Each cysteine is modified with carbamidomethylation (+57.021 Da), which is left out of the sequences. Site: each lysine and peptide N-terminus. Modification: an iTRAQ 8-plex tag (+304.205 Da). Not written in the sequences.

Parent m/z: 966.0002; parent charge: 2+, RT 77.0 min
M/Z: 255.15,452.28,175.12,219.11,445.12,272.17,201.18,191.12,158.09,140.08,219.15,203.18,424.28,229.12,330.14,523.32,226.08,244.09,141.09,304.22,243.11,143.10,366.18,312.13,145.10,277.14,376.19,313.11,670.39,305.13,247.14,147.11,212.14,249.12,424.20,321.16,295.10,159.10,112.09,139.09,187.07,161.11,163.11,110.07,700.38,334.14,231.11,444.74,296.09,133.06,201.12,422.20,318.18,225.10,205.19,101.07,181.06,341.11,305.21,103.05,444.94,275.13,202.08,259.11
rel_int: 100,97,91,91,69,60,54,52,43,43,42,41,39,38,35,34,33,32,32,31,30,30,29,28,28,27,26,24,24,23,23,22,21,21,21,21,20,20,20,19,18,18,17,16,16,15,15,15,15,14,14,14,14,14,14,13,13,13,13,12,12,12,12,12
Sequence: FAFVEFADQNSVPR
Confidence: 90%
Formula: C82[13C]7H131N22[15N]O25 | Share of listed intensity explained: 36% | Bond coverage: 6 of 13 | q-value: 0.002 | Order not shown by the fragments: V4-D8, Q9-V12
Labelled peaks:
* 101.07 = Imm-Q
* 112.09 = Imm-R-NH3
* 158.09 = y1-NH3+
* 175.12 = y1+
* 255.15 = y2-NH3+
* 272.17 = y2+
* 305.21 = intact tag
* 312.13 = QNS-H2O internal
* 318.18 = AFV internal
* 330.14 = QNS internal
* 334.14 = FAD internal
* 376.19 = FVE internal
* 424.28 = a1+
* 452.28 = b1+
* 523.32 = b2+
* 670.39 = b3+
* 700.38 = y6+

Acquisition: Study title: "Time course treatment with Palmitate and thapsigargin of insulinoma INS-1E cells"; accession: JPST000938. Organism(s): Rattus rattus. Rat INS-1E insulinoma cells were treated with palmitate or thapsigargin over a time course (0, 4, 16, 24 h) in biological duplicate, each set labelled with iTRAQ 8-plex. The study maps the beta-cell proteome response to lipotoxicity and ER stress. The sample: material: INS-1E insulinoma cells; strain: INS-1E. The proteins had been digested by trypsin. Tandem mass spectra were obtained on LTQ Orbitrap Velos by means of HCD fragmentation.